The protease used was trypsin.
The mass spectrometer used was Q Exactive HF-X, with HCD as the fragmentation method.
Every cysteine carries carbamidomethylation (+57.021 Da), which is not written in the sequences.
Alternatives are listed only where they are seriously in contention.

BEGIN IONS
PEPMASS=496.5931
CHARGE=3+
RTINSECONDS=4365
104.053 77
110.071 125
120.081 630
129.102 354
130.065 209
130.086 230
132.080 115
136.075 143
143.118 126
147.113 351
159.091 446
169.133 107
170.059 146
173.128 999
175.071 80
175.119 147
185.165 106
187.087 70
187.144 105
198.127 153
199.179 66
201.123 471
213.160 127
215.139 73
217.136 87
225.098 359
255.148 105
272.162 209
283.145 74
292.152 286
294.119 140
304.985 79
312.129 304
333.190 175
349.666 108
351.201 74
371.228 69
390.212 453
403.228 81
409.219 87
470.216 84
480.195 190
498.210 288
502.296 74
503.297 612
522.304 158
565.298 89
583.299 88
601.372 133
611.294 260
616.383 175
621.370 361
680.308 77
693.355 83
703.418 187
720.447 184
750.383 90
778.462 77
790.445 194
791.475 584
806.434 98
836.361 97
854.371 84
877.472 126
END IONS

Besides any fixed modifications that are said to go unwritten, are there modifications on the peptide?
No, none to report.

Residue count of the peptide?
Residue count: 13.

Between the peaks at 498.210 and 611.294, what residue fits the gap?
Between the peaks lies a gap of 113.084, matching leucine or isoleucine (L/I), for which the residue mass is 113.084.

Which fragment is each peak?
[(110.071, "imm H"), (129.102, "y_1-18"), (130.086, "y_1-17"), (147.113, "y_1"), (159.091, "imm W"), (225.098, "b_2"), (294.119, "b_3-18"), (312.129, "b_3"), (333.190, "y_2"), (349.666, "b_6^2"), (371.228, "internal SIIG"), (390.212, "y_3"), (470.216, "a_4"), (480.195, "b_4-18"), (498.210, "b_4"), (503.297, "y_4"), (583.299, "a_5"), (611.294, "b_5"), (616.383, "y_5"), (680.308, "b_6-18"), (703.418, "y_6"), (790.445, "y_7"), (854.371, "b_8-18"), (877.472, "y_8")]

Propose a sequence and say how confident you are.
SHSWISSSIIGWK
Conf.: 99%
Runners-up: -

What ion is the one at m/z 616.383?
The peak at m/z 616.383 is assigned to y_5, which represents the last 5 residues (IIGWK), charge 1+.

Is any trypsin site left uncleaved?
No missed cleavages.